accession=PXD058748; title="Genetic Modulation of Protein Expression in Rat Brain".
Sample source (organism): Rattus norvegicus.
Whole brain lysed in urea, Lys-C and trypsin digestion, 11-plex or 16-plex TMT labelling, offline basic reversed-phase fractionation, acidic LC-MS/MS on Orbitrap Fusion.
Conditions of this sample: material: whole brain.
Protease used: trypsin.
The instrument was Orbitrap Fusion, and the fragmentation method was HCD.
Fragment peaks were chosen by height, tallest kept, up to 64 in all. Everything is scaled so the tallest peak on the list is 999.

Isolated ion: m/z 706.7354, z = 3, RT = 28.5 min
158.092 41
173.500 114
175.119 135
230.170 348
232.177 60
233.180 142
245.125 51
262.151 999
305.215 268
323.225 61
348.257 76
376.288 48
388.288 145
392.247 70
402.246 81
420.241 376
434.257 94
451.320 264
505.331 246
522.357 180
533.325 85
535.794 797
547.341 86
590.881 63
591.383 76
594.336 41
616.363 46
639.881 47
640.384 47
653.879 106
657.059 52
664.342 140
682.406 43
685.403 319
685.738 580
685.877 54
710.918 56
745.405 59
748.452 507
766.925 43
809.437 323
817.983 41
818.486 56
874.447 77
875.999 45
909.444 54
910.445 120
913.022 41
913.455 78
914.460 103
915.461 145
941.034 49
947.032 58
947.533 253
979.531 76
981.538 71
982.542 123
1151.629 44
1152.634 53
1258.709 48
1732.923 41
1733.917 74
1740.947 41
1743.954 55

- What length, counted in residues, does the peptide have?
  Length: 10 residues.

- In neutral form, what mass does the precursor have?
  From (m/z − 1.00728) × 3 we get 2117.184 Da.

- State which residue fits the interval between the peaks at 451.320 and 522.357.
  Gap of 71.037 observed, consistent with residue mass 71.037 for alanine (A).

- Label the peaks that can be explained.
  451.320 is y1, 522.357 is y2, 748.452 is y4, 590.881 is y5^2, 420.241 is b1, 533.325 is b2, 685.877 is b6^2, 710.918 is y7-18^2, 616.363 is b3-64, 745.405 is b4-64, 874.447 is b5-64, 392.247 is a1, 505.331 is a2, 685.403 is precursor-64^3, 305.215 is cleaved tag, 591.383 is y5^2 iso1, 685.738 is precursor-64^3 iso1

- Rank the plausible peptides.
  [+304.2071]-DIM[+15.9949]EEK[+304.2071]PEAK[+304.2071] 99%

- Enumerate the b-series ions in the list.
  b1, b2 and b6.

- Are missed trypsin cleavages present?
  No missed cleavages.

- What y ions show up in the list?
  y1, y2, y4 and y5.

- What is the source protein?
  Cytochrome c oxidase assembly protein COX19 (Cox19, D3ZIS5), residues 99 to 108.